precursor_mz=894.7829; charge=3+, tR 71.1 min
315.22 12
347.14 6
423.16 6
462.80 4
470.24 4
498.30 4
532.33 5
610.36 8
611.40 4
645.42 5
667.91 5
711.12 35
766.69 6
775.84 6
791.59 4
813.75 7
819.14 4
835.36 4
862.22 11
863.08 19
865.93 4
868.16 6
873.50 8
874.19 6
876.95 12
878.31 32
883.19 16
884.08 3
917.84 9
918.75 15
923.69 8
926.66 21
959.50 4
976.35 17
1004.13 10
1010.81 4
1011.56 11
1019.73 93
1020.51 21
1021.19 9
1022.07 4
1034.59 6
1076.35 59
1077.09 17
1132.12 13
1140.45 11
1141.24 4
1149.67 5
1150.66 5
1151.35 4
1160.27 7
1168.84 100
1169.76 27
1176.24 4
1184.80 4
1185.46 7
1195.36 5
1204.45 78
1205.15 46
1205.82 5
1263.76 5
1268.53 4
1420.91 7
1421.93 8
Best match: M[Oxidation]QAGQISVQSSEPSSPEPGKVNIPAK
Confidence in the match: high, 99%
Competing matches: nothing close
Formula: C113H188N32O41S; Monoisotopic mass: 2681.3330 Da; Explained intensity: 56%; Protein: Zinc finger E-box-binding homeobox 1 (ZEB1, P37275); Residues: 632-657; Organism: Homo sapiens; Neutral mass: 2681.327 Da; Order not fixed by the main ion series: M1-Q2, S11-E12, P13-S15, P16-E17, P18-I23, P24-K26
Fragment annotation: 315.22 [y3]; 347.14 [b3]; 532.33 [b5]; 645.42 [b6]; 711.12 [y14++]; 819.14 [y16++]; 862.22 [y17++]; 917.84 [y18-H2O++ or y18-NH3++]; 923.69 [y9]; 926.66 [y18++]; 959.50 [b9]; 976.35 [y19++]; 1019.73 [y20++]; 1034.59 [y10-H2O]; 1076.35 [y21++]; 1140.45 [y22++]; 1149.67 [y11]; 1150.66 [y11 isotope]; 1168.84 [y23++]; 1184.80 [b23++]; 1204.45 [y24++]; 1420.91 [y14]

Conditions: Sampled organism(s): Homo sapiens. Sample details: strain: CAL-51; material: cell lysate immunoprecipitate; health: breast carcinoma; treatment: control IgG; extract: SDS-PAGE gel band above 170 kDa. enzyme=trypsin. Measurements were performed with LTQ Orbitrap Elite as the instrument. The fragment scans are low resolution (about ±0.5 m/z).